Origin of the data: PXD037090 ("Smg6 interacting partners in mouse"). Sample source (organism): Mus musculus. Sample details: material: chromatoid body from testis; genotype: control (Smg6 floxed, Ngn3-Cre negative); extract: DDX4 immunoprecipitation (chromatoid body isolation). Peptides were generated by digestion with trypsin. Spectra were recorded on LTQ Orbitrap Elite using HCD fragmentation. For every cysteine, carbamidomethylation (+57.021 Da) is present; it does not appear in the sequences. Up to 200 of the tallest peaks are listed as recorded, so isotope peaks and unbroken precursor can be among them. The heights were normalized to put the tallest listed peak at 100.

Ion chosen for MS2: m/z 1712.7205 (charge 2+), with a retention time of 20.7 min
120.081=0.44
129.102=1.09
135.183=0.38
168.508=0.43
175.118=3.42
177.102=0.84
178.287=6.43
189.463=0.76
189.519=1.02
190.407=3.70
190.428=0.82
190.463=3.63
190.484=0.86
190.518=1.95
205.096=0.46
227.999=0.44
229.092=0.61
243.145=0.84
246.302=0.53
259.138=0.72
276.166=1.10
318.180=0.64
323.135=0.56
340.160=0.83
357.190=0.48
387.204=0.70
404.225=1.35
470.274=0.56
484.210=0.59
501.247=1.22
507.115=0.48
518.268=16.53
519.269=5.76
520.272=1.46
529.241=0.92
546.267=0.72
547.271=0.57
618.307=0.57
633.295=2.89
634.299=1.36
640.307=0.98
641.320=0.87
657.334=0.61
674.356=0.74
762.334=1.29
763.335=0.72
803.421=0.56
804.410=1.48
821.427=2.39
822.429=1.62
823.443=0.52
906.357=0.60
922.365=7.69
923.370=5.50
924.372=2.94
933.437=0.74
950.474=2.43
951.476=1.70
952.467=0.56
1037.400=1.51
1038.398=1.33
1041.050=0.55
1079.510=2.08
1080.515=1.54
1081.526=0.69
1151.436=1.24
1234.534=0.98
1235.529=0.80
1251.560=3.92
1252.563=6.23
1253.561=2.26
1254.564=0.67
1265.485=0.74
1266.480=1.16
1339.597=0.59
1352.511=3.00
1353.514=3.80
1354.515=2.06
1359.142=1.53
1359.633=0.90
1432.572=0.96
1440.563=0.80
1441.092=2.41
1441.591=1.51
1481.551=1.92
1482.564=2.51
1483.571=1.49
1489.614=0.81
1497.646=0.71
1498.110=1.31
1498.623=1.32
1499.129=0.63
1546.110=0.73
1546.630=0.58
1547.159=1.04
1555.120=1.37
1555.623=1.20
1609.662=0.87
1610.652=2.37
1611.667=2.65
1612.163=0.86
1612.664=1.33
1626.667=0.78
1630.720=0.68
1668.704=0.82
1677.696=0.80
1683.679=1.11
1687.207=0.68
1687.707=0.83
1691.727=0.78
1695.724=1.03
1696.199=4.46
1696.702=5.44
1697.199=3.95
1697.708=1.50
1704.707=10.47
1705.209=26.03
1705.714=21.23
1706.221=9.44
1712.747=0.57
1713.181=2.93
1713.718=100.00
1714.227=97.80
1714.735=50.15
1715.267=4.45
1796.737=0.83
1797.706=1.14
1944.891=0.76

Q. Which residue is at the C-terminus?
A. R (arginine).

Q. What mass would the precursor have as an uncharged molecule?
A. 3423.426 Da, the result of (m/z minus 1.00728) times 2.

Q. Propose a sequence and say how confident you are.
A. GFLNNKFEEGDSSGFWKESNNDCEDNQTR (prob. 0.99)

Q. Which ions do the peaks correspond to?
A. 518.268 [y4], 922.365 [y7], 519.269 [internal GFWK], 923.370 [y7 M+1], 1251.560 [b11], 1353.514 [y11 M+1], 175.118 [y1], 1352.511 [y11], 924.372 [y7 M+2], 633.295 [y5], 1482.564 [y12 M+1], 950.474 [b8], 821.427 [b7], 1610.652 [y27++], 1079.510 [b9], 1354.515 [y11 M+2], 1481.551 [y12], 951.476 [b8 M+1], 822.429 [b7 M+1], 1080.515 [b9 M+1], 1037.400 [y8], 1483.571 [y12 M+2], 804.410 [b7-NH3], 520.272 [internal GFWK M+1], 634.299 [y5 M+1], 404.225 [y3], 1038.398 [y8 M+1], 762.334 [y6], 1151.436 [y9], 501.247 [y4-NH3], 276.166 [y2], 1234.534 [b11-NH3], 529.241 [b5-NH3], 1609.662 [y13], 177.102 [a2], 1235.529 [b11-NH3 M+1], 1265.485 [y10], 674.356 [b6], 933.437 [b8-NH3], 546.267 [b5], 259.138 [y2-NH3], 763.335 [y6 M+1], 387.204 [y3-NH3], 1081.526 [b9 M+2], 318.180 [b3], 657.334 [b6-NH3], 470.274 [internal LNNK], 803.421 [b7-H2O], 357.190 [internal NNK], 205.096 [b2], 120.081 [Imm-F]

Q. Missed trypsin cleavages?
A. The count is 2, after K6 and K17.

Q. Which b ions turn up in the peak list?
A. b2, b3, b5, b6, b7, b8, b9 and b11.

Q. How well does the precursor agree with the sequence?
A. Error -2.0 ppm vs. calculated m/z 1712.7240.

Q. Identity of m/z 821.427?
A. Ion: b7. m/z: 821.427. Corresponds to the first 7 residues (GFLNNKF), charge 1+.